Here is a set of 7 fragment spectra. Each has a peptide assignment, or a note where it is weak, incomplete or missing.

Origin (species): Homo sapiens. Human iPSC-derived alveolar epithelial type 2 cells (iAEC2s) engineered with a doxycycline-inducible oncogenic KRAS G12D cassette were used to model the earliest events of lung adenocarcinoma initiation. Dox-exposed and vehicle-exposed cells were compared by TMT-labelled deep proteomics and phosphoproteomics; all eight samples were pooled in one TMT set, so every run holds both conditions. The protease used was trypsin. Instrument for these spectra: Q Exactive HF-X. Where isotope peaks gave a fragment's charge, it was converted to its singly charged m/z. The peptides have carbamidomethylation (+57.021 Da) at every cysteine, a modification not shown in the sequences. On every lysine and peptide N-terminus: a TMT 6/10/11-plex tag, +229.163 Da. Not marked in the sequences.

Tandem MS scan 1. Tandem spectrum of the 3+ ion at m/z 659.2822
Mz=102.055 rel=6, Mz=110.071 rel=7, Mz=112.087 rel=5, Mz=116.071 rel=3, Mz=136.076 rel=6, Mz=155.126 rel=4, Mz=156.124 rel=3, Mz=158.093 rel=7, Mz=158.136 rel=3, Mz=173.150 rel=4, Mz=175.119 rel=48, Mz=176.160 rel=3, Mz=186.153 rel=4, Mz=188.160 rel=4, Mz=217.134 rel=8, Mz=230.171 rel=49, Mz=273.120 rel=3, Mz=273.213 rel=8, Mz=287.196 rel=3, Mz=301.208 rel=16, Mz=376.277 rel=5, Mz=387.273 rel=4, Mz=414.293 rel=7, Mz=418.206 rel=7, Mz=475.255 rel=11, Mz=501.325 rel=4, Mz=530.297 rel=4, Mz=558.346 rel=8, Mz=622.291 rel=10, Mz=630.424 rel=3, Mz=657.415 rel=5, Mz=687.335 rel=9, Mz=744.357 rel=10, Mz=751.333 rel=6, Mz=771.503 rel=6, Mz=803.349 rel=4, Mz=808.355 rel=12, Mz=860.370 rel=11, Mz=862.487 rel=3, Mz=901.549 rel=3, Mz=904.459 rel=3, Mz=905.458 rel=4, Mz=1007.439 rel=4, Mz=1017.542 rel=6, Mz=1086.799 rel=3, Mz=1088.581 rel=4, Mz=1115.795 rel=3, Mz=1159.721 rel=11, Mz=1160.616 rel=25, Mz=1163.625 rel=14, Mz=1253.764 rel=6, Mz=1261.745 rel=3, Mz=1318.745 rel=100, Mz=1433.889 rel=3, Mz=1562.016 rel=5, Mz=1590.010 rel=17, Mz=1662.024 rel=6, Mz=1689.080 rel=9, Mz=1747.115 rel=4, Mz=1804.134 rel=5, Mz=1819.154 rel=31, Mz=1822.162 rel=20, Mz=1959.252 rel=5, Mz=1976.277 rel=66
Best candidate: MGGM(+15.99)EGPFGGGM(+15.99)ENMGR - 65%; else MGGM(+15.99)EGPFGGGMENM(+15.99)GR - 15%; else M(+15.99)GGMEGPFGGGM(+15.99)ENMGR - 5%
Positional isomers that this scan does not fully resolve.
Protein's organism: Homo sapiens
Peak assignments (top candidate): whole tag (230.17), y(1) (175.12), b(6) (808.36), b(3) (475.26), y(9)-CH4SO (860.37), b(4) (622.29), b(6)-CH4SO (744.36), b(5)-CH4SO (687.34), y(1)-NH3 (158.09), b(5) (751.33), Imm-E (102.06), Imm-R-NH3 (112.09), y(10)-CH4SO (1007.44), y(8)-CH4SO (803.35)

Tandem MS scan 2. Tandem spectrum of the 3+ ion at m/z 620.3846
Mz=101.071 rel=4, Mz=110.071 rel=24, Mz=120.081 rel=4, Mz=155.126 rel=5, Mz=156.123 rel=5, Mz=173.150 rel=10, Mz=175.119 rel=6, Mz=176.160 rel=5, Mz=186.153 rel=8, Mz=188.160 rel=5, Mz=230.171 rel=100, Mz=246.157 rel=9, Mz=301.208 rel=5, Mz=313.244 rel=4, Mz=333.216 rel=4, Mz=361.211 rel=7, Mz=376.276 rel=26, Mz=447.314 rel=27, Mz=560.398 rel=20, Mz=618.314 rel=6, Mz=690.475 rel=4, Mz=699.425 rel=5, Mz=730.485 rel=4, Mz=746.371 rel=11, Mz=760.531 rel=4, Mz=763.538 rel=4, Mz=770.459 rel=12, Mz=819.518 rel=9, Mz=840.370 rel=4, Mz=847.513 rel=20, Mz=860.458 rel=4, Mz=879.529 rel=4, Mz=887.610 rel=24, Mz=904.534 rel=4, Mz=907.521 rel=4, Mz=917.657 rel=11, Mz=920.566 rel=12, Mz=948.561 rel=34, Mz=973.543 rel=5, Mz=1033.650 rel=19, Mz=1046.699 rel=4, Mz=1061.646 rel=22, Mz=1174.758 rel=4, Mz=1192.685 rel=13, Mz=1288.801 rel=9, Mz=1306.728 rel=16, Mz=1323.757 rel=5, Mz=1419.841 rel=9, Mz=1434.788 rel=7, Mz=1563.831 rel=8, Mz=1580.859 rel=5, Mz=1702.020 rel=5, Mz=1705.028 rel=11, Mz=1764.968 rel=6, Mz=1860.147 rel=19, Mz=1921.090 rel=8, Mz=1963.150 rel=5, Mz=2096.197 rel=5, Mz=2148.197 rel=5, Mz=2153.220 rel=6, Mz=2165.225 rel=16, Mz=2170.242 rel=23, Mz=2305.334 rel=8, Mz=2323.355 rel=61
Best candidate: AMGEQLLPGKK - 90%
Chemical formula: C75[13C]12H150N17[15N]3O21S; Theoretical neutral mass: 1858.1319 Da; Share of listed intensity explained: 23%; Protein's organism: Homo sapiens
Peak assignments: whole tag (230.17), y(1) (376.28), y(4) (887.61), b(5) (746.37), b(4) (618.31), b(1) (301.21), Imm-Q (101.07)

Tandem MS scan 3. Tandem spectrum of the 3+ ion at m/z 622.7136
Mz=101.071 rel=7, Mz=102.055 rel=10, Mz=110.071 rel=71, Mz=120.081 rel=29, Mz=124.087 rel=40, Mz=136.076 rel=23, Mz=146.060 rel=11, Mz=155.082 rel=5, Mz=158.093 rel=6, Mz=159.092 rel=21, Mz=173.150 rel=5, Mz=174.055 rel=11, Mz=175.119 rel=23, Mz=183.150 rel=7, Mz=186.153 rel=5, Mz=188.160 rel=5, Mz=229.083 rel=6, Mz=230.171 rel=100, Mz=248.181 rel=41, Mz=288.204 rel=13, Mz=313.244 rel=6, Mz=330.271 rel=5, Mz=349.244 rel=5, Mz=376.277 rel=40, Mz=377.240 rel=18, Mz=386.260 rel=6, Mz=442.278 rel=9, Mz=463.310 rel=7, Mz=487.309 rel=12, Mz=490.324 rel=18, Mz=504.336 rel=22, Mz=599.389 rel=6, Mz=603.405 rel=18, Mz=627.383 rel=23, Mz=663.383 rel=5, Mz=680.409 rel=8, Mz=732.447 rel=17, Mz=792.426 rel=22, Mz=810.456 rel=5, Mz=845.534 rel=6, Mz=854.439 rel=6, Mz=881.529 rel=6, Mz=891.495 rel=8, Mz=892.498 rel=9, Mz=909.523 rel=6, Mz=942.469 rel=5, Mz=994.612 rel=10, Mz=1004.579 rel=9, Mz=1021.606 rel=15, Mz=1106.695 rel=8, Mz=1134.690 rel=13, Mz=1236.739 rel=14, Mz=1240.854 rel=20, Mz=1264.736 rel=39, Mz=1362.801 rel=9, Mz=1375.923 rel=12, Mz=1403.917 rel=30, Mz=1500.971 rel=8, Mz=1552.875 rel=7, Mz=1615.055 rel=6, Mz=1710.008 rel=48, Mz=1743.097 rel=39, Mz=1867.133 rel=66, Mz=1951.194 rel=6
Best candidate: FFREVLLEVQK - 99%
Chemical formula: C83[13C]8H146N18[15N]2O21; Theoretical neutral mass: 1865.1181 Da; Share of listed intensity explained: 36%; Protein's organism: Homo sapiens
Peak assignments: whole tag (230.17), y(1) (376.28), Imm-F (120.08), b(4)-NH3 (792.43), y(2) (504.34), y(3) (603.41), b(1) (377.24), y(4) (732.45), b(6) (1021.61), b(7) (1134.69), y(2)-NH3 (487.31), Imm-E (102.06), b(6)-NH3 (1004.58), b(9) (1362.80), b(5)-NH3 M+1 (892.50), b(5)-NH3 (891.50), a(7) (1106.70), b(3) (680.41), Imm-Q (101.07), y(5) (845.53), b(3)-NH3 (663.38), a(1) (349.24)

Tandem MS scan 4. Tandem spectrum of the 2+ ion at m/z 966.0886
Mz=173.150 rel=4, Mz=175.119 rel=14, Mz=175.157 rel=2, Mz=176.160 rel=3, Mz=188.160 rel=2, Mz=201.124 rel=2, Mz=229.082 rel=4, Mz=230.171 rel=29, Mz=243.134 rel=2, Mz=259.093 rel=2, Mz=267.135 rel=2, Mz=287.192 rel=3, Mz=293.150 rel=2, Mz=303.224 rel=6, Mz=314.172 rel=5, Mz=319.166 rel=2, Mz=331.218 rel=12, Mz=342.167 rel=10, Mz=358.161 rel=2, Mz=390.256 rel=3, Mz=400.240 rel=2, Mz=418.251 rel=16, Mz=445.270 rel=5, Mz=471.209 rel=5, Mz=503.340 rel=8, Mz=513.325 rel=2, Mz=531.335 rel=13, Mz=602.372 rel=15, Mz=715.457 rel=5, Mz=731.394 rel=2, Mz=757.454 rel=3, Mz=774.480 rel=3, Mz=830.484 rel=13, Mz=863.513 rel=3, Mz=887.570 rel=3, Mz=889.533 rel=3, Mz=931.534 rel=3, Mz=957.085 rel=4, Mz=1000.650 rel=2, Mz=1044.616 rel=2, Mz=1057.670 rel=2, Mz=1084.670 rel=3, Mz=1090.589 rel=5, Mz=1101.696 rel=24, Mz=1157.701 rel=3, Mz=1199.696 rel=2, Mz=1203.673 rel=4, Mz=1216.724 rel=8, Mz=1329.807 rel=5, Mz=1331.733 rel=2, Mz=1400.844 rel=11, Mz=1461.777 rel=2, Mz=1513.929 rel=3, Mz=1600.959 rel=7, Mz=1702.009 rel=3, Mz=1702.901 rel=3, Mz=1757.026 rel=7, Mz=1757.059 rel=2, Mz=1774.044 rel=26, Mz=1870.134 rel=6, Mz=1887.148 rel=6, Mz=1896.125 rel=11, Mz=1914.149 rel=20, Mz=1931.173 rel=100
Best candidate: TSIAIDTIINQKR - 99%
Chemical formula: C79[13C]8H153N21[15N]2O25; Theoretical neutral mass: 1930.1617 Da; Share of listed intensity explained: 67%; Protein's organism: Homo sapiens
Peak assignments: precursor (1931.17), whole tag (230.17), y(7) (1101.70), b(2) (418.25), b(4) (602.37), y(1) (175.12), b(6) (830.48), b(3) (531.34), b(1) (331.22), y(10) (1400.84), y(8) (1216.72), a(3) (503.34), y(12) (1600.96), a(1) (303.22), y(9) (1329.81), b(5) (715.46), precursor-H2O++ (957.09), b(7) (931.53), y(7)-NH3 (1084.67), a(2) (390.26), y(4) (774.48), y(11) (1513.93), y(5) (887.57), b(9) (1157.70), b(8) (1044.62), b(2)-H2O (400.24), y(8)-NH3 (1199.70), b(12) (1757.06), int SI (201.12), y(6) (1000.65), b(3)-H2O (513.33)

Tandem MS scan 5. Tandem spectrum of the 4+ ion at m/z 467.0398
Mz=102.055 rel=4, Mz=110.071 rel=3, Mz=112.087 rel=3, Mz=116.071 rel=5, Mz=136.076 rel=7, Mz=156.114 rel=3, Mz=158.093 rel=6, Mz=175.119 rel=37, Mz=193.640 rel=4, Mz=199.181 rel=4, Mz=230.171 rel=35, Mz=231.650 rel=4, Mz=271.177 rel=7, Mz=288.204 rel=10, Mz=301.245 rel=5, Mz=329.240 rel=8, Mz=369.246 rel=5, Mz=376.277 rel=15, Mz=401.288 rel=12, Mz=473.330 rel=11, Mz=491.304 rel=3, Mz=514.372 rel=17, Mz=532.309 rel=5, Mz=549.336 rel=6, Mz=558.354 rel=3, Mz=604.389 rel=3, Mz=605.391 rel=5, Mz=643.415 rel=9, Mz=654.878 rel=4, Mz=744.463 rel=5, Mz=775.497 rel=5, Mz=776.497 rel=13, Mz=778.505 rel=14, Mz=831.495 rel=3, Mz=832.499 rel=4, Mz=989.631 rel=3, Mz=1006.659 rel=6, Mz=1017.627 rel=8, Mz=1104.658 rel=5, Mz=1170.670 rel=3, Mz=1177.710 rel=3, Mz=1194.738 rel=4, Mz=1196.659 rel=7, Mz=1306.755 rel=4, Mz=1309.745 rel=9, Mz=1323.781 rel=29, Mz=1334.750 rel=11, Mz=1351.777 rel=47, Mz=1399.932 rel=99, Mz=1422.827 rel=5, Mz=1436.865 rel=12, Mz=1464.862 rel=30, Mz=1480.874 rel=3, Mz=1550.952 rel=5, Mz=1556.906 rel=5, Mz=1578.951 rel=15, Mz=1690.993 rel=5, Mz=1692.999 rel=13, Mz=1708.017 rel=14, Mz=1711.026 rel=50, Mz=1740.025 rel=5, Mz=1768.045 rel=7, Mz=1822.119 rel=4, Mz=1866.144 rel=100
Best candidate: RYQKSTELLIR - 99%
Chemical formula: C78[13C]8H147N21[15N]2O22; Theoretical neutral mass: 1864.1300 Da; Share of listed intensity explained: 39%
Peak assignments: b(7) (1351.78), y(1) (175.12), whole tag (230.17), b(8) (1464.86), a(7) (1323.78), y(4) (514.37), y(3) (401.29), a(8) (1436.87), b(7)-NH3 (1334.75), y(2) (288.20), y(5) (643.42), b(4)-NH3 (1017.63), Imm-Y (136.08), y(2)-NH3 (271.18), b(2) (549.34), y(1)-NH3 (158.09), y(6) (744.46), b(2)-NH3 (532.31), b(5)-NH3 (1104.66), b(1)++ (193.64), Imm-E (102.06), Imm-R-NH3 (112.09), y(7) (831.50)

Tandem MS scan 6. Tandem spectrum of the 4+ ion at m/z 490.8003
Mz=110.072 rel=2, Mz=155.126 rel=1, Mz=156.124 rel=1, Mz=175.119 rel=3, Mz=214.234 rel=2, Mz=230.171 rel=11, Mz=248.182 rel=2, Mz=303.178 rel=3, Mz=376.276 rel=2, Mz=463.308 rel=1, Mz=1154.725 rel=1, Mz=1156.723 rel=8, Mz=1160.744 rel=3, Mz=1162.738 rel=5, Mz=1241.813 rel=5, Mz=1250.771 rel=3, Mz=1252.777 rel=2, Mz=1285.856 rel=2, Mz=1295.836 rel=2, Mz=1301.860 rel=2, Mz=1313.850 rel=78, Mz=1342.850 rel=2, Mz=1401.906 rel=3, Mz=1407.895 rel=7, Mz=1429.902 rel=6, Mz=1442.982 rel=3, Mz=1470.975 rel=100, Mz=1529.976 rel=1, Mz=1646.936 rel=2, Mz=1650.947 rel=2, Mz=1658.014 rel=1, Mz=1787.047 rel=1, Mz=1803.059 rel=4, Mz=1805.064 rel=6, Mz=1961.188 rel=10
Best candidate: KKLENEVEQR - 90%
Chemical formula: C77[13C]12H153N20[15N]3O25; Theoretical neutral mass: 1959.1722 Da; Share of listed intensity explained: 9%; Protein's organism: Homo sapiens
Peak assignments: whole tag (230.17), b(6) (1429.90), a(6) (1401.91), y(1) (175.12), y(2) (303.18), b(8) (1658.01)

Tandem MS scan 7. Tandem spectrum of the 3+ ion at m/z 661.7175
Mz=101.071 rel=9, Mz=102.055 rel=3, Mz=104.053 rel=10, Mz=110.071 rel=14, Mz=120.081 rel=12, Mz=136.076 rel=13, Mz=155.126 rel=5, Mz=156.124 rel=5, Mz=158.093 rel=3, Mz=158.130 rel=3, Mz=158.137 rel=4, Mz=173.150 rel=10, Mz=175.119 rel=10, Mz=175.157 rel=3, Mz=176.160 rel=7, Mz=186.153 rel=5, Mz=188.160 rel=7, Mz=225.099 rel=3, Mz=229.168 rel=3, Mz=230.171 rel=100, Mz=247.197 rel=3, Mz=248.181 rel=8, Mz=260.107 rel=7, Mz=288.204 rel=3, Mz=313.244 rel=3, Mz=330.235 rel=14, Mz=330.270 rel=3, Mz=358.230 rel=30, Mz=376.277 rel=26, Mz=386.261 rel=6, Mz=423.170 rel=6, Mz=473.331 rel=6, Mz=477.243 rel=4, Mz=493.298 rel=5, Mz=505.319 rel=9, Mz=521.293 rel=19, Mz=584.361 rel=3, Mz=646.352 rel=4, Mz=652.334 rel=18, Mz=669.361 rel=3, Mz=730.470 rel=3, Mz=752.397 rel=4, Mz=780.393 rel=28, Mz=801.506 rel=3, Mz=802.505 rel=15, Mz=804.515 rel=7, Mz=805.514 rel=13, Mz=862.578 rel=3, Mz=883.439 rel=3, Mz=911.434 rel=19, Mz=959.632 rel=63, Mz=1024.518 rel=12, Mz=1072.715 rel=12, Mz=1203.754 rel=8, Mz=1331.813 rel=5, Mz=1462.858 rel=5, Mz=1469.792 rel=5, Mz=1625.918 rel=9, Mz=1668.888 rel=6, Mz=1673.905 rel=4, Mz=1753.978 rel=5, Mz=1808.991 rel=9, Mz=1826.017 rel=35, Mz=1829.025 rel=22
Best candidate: QYMQMLPKEK - 99%
Chemical formula: C81[13C]12H154N17[15N]3O22S2; Theoretical neutral mass: 1982.1302 Da; Share of listed intensity explained: 63%; Protein's organism: Homo sapiens
Peak assignments: whole tag (230.17), y(4) (959.63), b(1) (358.23), b(4) (780.39), y(1) (376.28), b(5) (911.43), b(2) (521.29), b(3) (652.33), a(1) (330.24), Imm-Y (136.08), y(5) (1072.72), b(6) (1024.52), Imm-M (104.05), y(2) (505.32), Imm-Q (101.07), y(9) (1625.92), y(6) (1203.75), int MQ (260.11), int YMQ (423.17), a(2) (493.30), y(7) (1331.81), y(8) (1462.86), a(4) (752.40), a(5) (883.44), Imm-E (102.06), y(3) (862.58), int PKE (584.36)